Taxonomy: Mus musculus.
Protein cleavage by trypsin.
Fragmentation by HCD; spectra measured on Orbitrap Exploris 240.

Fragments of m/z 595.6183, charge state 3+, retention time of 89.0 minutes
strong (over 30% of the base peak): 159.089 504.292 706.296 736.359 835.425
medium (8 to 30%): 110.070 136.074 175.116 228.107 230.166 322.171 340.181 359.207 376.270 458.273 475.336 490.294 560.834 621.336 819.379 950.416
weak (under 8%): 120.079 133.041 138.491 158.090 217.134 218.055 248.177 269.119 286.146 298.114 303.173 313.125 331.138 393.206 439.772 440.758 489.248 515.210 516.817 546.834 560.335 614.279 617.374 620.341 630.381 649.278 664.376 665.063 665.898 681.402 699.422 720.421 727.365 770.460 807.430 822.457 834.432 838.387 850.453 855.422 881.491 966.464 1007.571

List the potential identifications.
(tmt)-EVYDVMLGC(cam)WQR - 99%

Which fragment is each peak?
175.116 y1 +R | 303.173 y2 +Q | 489.248 y3 +W | 649.278 y4 +C(cam) | 706.296 y5 +G | 819.379 y6 +L | 950.416 y7 +M | 359.207 b1 +(tmt)-E | 458.273 b2 +V | 621.336 b3 +Y | 736.359 b4 +D | 835.425 b5 +V | 966.464 b6 +M | 158.090 y1-NH3 | 286.146 y2-NH3 | 807.430 a5 | 218.055 internal-GC(cam) | 331.138 internal-LGC(cam) | 133.041 imm(C(cam)) | 136.074 imm(Y) | 159.089 imm(W) | 230.166 cleaved tag

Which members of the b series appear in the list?
b1, b2, b3, b4, b5 and b6.

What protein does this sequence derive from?
NT-3 growth factor receptor (Ntrk3, Q6VNS1), residues 784 to 795.

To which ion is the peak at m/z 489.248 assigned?
m/z: 489.248 | Ion: y3 | Description: the last 3 residues (WQR), charge 1+

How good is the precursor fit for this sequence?
The calculated m/z equals 595.6269; accordingly, the error equals -14.4 ppm.